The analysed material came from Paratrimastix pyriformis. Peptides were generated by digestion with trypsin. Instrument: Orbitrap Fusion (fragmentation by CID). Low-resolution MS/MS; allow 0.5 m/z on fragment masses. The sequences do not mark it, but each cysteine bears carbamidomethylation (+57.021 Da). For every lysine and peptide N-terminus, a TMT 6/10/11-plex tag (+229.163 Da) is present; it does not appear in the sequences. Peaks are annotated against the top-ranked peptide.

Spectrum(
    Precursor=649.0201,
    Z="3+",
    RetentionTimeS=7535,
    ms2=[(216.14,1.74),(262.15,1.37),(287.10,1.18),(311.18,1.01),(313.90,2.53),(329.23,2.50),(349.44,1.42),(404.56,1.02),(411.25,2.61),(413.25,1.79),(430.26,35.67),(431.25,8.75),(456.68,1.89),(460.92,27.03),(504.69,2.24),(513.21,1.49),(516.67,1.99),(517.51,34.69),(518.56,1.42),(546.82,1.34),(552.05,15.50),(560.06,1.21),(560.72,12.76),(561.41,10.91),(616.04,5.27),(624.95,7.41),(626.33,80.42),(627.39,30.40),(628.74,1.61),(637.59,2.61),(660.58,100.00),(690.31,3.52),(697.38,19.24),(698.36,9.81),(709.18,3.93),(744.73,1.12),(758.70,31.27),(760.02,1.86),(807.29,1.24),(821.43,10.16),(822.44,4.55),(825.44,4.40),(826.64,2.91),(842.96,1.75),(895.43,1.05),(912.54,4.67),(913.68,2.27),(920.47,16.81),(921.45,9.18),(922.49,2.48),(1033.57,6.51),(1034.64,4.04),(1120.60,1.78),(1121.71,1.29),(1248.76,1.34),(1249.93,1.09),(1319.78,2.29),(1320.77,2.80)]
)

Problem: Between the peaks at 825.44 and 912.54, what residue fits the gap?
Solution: The step is 87.10; serine (S) has residue mass 87.03 and matches it.

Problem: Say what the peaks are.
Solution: 626.33 is y6; 313.90 is y6(2+); 697.38 is y7; 825.44 is y8; 912.54 is y9; 329.23 is b1; 561.41 is b3; 690.31 is b4; 821.43 is b5; 411.25 is b5(2+); 920.47 is b6; 460.92 is b6(2+); 1033.57 is b7; 517.51 is b7(2+); 1120.60 is b8; 560.72 is b8(2+); 624.95 is b9(2+); 1319.78 is b10; 660.58 is b10(2+); 552.05 is b8-H2O(2+); 616.04 is b9-H2O(2+); 430.26 is y4 or b2; 758.70 is b12(2+) or y14(2+); 627.39 is y6 M+1; 698.36 is y7 M+1; 822.44 is b5 M+1; 826.64 is y8 M+1; 913.68 is y9 M+1; 921.45 is b6 M+1; 1034.64 is b7 M+1; 1121.71 is b8 M+1

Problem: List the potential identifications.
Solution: VTMEMVLSQAPVPASR
ID confidence: 99%
Other candidates: n/a

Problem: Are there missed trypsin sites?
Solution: Missed cleavages: none.

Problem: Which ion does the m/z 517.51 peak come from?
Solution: m/z 517.51 = b7(2+); the first 7 residues (VTMEMVL), charge 2+.